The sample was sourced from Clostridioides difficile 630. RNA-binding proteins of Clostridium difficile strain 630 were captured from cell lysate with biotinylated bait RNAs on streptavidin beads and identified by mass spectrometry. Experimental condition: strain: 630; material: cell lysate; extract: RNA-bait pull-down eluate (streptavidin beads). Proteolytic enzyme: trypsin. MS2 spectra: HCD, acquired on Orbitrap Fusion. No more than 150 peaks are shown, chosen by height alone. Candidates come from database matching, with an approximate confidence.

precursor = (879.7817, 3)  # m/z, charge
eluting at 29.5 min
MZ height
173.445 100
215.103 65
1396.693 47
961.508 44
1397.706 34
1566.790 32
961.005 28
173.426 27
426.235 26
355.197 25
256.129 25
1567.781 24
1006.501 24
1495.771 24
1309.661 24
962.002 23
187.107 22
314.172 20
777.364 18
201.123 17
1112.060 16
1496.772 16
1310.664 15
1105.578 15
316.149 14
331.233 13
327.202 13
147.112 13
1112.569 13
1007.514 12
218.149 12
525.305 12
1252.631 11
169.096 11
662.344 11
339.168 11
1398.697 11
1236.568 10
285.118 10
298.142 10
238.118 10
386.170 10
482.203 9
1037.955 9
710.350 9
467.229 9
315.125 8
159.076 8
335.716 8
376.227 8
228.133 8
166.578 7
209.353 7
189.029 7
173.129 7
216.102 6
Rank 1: VDVTGGSTPSAVAVSGFVTKDDTDLAK (99%)
Modifications: none | Molecular formula: C113H185N29O43 | Error: +2.0 ppm | Cleavages seen: 16 of 26 | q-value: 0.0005 | Protein: Precursor of the S-layer proteins (slpA, Q183M8) | Location: 237-263 | Species: Clostridioides difficile
Fragment assignments: 147.112 -> y1 | 218.149 -> y2 | 331.233 -> y3 | 662.344 -> y6 | 777.364 -> y7 | 1006.501 -> y9 | 1105.578 -> y10 | 1252.631 -> y11 | 1309.661 -> y12 | 1396.693 -> y13 | 1495.771 -> y14 | 1566.790 -> y15 | 961.005 -> y19^2+ | 1112.060 -> y23^2+ | 215.103 -> b2 | 314.172 -> b3 | 201.123 -> y2-NH3 | 187.107 -> a2 | 159.076 -> int(TG) | 238.118 -> int(PSA-H2O) | 256.129 -> int(PSA) | 298.142 -> int(DVT-H2O) | 316.149 -> int(DVT) | 355.197 -> int(PSAV) | 426.235 -> int(PSAVA) | 525.305 -> int(PSAVAV) | 961.508 -> y19^2+ 13C | 962.002 -> y19^2+ 13C2 | 1112.569 -> y23^2+ 13C | 1310.664 -> y12 13C | 1397.706 -> y13 13C | 1496.772 -> y14 13C | 1567.781 -> y15 13C